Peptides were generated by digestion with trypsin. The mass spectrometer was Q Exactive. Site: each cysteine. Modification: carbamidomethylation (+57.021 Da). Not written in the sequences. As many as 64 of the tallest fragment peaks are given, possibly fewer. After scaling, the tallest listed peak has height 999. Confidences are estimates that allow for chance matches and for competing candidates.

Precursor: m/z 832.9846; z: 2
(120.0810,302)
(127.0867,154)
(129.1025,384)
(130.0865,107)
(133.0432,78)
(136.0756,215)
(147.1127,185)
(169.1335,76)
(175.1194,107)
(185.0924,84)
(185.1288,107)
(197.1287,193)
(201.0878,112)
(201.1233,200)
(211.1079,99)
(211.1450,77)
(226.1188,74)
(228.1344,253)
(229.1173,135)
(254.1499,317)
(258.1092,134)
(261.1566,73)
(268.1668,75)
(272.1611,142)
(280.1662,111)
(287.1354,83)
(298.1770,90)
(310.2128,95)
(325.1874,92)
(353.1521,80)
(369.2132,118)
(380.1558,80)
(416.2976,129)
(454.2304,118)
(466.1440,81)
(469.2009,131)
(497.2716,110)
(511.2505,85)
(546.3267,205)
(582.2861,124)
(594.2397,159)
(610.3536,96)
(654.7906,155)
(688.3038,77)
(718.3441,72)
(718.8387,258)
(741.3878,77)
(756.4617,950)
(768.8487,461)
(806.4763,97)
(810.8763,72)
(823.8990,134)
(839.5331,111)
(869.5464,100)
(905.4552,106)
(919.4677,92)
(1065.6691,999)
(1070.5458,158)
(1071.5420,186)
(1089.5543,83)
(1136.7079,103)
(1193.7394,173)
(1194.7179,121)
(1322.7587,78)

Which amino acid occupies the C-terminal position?
K, lysine.

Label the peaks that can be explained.
147.1127 = y1; 546.3267 = y5; 756.4617 = y7; 869.5464 = y8; 1065.6691 = y10; 1136.7079 = y11; 1193.7394 = y12; 1322.7587 = y13; 272.1611 = b3; 129.1025 = y1-H2O; 130.0865 = y1-NH3; 254.1499 = b3-H2O; 325.1874 = b4-H2O; 454.2304 = b5-H2O; 511.2505 = b6-H2O; 582.2861 = b7-H2O; 226.1188 = GAP internal; 258.1092 = AEG internal; 268.1668 = APV internal; 280.1662 = PIS-H2O internal; 287.1354 = SAQ internal; 298.1770 = PIS internal; 310.2128 = PVI internal; 369.2132 = PISA internal; 497.2716 = PISAQ internal; 610.3536 = PISAQL internal

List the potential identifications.
GTIAEGAPVIPISAQLK (very high)

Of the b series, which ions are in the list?
b3.

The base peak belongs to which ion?
Ion: y10. m/z: 1065.6691. Corresponds to the last 10 residues (PVIPISAQLK), charge 1+.

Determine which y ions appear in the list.
y1, y5, y7, y8, y10, y11, y12 and y13.

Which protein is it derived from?
Tr-type G domain-containing protein (DPMN_042200, A0A9D4D0E9), residues 214 to 230.